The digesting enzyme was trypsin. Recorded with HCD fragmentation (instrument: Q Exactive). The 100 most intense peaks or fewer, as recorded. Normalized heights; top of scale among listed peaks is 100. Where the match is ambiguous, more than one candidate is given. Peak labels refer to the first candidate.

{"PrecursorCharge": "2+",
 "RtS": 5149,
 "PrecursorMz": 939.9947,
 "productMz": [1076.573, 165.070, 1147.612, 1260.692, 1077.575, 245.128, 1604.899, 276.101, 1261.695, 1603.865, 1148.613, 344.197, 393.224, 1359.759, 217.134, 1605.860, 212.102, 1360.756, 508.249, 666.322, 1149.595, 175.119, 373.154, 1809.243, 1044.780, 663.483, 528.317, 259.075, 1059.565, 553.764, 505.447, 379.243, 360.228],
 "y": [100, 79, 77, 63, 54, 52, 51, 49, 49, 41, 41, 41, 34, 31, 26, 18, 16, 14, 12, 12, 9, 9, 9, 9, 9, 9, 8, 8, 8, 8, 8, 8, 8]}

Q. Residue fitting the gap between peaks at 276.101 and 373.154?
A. Delta = 97.053; match: proline (P) (residue mass 97.053).

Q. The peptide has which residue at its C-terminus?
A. It is arginine (R).

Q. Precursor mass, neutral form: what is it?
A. Subtract 1.00728 from the m/z and multiply the result by 2: 1877.975 Da.

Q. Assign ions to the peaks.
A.
175.119 y1
393.224 y3
508.249 y4
666.322 y6
1076.573 y10
1147.612 y11
1260.692 y12
1359.759 y13
276.101 b2
373.154 b3
212.102 b2-CH4SO
259.075 b2-NH3
217.134 int PF-CO
245.128 int PF
344.197 int PFV
360.228 int FVI
528.317 int PFVIA
1077.575 y10 13C
1148.613 y11 13C
1261.695 y12 13C
1360.756 y13 13C

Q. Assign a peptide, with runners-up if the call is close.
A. M(ox)QPFVIAPSILSADFAR
Match confidence: confident